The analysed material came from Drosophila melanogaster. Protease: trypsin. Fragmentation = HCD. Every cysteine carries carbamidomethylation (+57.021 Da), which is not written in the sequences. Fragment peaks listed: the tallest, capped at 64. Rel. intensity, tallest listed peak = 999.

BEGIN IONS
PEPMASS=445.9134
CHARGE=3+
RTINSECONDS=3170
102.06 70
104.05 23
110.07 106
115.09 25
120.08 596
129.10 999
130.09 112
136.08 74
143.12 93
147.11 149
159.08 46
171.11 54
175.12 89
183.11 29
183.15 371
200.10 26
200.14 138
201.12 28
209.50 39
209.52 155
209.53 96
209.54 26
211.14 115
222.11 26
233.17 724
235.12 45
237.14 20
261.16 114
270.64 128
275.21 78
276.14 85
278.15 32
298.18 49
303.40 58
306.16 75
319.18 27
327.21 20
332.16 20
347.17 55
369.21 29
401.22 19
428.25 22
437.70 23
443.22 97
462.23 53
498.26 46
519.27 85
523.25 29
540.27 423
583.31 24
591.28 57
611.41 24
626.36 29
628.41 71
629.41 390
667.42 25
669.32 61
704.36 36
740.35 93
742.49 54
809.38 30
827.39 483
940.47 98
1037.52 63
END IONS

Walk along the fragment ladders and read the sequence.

Charge 3+ and m/z 445.9134 put the neutral mass of the precursor at 1334.718 Da.

y ions in order from the C-terminus, measured from water plus a proton (19.018):
y1 175.12: +156.10 = R
y2 306.16: +131.04 = M
y3 443.22: +137.06 = H
y4 540.27: +97.05 = P
y5 669.32: +129.05 = E
y6 740.35: +71.03 = A
y7 827.39: +87.04 = S
y8 940.47: +113.08 = L/I
y9 1037.52: +97.05 = P
Subtracting the last y ion from MH+: 298.21 = residues not identified by this step

b-ion series, N-terminus onward, starting at 1.007 (a proton):
b2 171.11: +170.10 = a gap that fits A + V, or G + L/I (order open)
b? 667.42: +496.31 = residues not identified by this step

Given the precursor mass, the b ion at 171.11 and the y ion at 1037.52 break bonds that are 128.10 apart: K

Together the steps give {170.10}KPLSAEPHMR, with each open stretch written as its mass. Any L could be I.

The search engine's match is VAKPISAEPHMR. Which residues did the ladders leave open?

170.10 Da is VA, whose residues add up to 170.106.
Calculated mass 1334.713 Da; observed 1334.718 Da.

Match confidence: 0.99
Ions assigned: 175.12 [y1], 306.16 [y2], 443.22 [y3], 222.11 [y3^2], 540.27 [y4], 270.64 [y4^2], 669.32 [y5], 740.35 [y6], 827.39 [y7], 940.47 [y8], 1037.52 [y9], 519.27 [y9^2], 583.31 [y10^2], 171.11 [b2], 667.42 [b7], 523.25 [y4-NH3], 809.38 [y7-H2O], 143.12 [a2], 298.18 [int(PIS)], 369.21 [int(PISA)], 498.26 [int(PISAE)], 102.06 [imm. E], 104.05 [imm. M], 110.07 [imm. H]